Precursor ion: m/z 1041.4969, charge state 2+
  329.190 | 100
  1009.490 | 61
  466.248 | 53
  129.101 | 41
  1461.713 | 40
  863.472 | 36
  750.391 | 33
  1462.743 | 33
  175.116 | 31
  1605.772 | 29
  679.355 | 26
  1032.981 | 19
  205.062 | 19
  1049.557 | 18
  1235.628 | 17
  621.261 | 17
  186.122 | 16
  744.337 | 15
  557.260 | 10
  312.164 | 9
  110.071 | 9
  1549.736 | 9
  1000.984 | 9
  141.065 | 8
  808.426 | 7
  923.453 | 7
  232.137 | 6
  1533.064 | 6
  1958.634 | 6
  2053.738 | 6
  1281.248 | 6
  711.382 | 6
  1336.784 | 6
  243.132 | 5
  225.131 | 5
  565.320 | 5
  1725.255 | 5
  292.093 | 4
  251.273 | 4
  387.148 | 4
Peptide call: M(ox)GSGKGSPEWWIANVHPGR
Confidence in the match: confident, 99%
Other possibilities: -
Chemical formula: C92H136N28O26S | Calculated monoisotopic mass: 2080.9901 Da | Explained intensity: 76% | Bonds covered: 14 of 18 | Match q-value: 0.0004 | Source protein: Large ribosomal subunit protein uL16 (rplP, Q9L0D3) | Position in protein: 83-101 | Order not fixed by the main ion series: M1-G2, G4-K5, G6-S7, P8-E9
Peak labels: Imm-H 110.07, b2-CH4SO 141.07, y1 175.12, internal GK 186.12, b2 205.06, y2 232.14, b3 292.09, y3-NH3 312.16, y3 329.19, y4 466.25, b7-CH4SO 557.26, y5 565.32, b7 621.26, y6 679.36, y7 750.39, y8 863.47, p-CH4SO++ 1009.49, p-NH3++ 1032.98, y9 1049.56, y10 1235.63, y12 1461.71, y14 1605.77

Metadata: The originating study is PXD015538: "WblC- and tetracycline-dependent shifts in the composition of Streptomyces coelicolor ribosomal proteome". Origin (species): Streptomyces coelicolor A3(2). Recorded for this sample: strain: A3(2); material: 70S ribosome fraction; genotype: wblC deletion mutant; treatment: tetracycline; dose: 0.25 µg/ml; time: 2 h. Proteolysis: trypsin. Setup: Q Exactive, HCD.